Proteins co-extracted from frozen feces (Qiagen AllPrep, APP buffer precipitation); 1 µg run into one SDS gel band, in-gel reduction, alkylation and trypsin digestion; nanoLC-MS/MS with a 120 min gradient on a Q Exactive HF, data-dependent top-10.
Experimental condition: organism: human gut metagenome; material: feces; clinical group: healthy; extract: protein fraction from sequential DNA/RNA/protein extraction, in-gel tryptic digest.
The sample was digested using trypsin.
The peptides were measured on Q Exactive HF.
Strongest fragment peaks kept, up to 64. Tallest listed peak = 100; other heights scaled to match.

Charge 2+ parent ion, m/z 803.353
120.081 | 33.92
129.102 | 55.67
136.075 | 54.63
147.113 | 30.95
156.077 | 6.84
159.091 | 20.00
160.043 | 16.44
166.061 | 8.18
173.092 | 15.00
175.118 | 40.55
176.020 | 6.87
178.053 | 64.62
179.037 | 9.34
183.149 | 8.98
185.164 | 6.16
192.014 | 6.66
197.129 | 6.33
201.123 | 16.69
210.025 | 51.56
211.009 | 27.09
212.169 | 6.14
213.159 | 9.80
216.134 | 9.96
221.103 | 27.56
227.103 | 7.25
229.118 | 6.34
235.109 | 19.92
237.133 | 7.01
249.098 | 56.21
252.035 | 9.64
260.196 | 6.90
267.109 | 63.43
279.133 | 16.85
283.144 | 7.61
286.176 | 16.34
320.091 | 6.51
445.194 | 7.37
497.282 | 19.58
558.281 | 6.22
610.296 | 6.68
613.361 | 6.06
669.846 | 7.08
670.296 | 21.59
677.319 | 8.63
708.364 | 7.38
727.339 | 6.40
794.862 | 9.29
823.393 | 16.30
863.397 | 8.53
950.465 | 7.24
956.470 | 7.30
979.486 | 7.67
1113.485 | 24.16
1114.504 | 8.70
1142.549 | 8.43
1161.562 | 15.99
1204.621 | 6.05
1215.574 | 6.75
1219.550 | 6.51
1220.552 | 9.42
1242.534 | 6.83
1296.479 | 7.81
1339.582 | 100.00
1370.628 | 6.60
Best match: EHPESYWSFMHR
Confidence: 90%
Competing matches: n/a
Modifications: none
Elemental formula: C73H96N20O20S
Monoisotopic mass: 1604.6830 Da
Precursor neutral mass: 1604.691 Da
Peak identities:
175.118 y1 +R
677.319 y5
863.397 y6 +W
1113.485 y8 +SY
1242.534 y9 +E
1339.582 y10 +P
670.296 y10²⁺
267.109 b2 +EH
249.098 b2-H2O
120.081 immonium F
136.075 immonium Y
159.091 immonium W